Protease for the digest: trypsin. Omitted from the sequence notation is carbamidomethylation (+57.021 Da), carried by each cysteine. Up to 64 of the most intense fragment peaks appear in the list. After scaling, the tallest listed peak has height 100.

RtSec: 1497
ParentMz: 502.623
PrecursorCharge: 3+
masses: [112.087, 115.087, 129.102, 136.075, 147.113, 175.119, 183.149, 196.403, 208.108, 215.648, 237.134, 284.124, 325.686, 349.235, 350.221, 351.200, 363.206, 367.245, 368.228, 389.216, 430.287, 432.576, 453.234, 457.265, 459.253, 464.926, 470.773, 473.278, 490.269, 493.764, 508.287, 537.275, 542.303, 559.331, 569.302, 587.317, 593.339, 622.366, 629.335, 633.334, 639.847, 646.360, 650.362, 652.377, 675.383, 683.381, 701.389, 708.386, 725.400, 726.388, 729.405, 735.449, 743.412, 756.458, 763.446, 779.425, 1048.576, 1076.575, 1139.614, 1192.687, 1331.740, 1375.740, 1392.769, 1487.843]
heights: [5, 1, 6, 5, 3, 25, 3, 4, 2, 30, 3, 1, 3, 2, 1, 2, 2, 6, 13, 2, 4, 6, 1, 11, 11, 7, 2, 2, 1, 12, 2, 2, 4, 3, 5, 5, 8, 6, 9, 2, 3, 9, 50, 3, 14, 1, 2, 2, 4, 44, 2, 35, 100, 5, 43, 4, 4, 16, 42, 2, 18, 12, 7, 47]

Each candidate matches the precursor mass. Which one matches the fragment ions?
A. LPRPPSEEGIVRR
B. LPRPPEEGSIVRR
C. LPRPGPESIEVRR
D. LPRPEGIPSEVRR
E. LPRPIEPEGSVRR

D
Match counts for b and y ions: 9 for A, 8 for B, 9 for C, 16 for D and 8 for E.

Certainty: 99%
Matched peaks:
175.119  y1
430.287  y3
215.648  y3^2+
559.331  y4
646.360  y5
743.412  y6
457.265  y8^2+
1139.614  y10
432.576  y11^3+
1392.769  y12
464.926  y12^3+
367.245  b3
593.339  b5
650.362  b6
325.686  b6^2+
763.446  b7
1076.575  b10
1331.740  b12
542.303  y4-NH3
629.335  y5-NH3
725.400  y6-H2O
726.388  y6-NH3
363.206  y6-H2O^2+
639.847  y11-NH3^2+
1375.740  y12-NH3
349.235  b3-H2O
350.221  b3-NH3
633.334  b6-NH3
183.149  a2
622.366  a6
735.449  a7
1048.576  a10
284.124  PEG internal
537.275  PRPEG internal
569.302  PSEVR internal
112.087  Imm-R-NH3